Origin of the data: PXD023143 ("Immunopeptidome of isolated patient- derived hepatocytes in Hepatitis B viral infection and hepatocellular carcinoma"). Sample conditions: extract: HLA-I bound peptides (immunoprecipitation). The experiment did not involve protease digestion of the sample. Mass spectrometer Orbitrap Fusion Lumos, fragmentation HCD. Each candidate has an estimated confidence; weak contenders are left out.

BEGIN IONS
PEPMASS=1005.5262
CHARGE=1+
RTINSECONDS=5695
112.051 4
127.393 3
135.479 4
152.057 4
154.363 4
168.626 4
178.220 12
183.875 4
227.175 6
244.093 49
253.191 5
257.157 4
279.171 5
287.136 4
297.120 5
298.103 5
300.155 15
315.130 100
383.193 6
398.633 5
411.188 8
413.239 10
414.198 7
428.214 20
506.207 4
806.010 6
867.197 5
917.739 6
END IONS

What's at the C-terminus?
Residue: phenylalanine (F).

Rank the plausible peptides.
1. NEALLGELF, probability 99%

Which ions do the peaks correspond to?
227.175 int LL, 244.093 b2, 279.171 y2, 287.136 a3, 300.155 int LGE, 315.130 b3, 411.188 b4-NH3, 413.239 int LLGE, 428.214 b4

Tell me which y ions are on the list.
y2.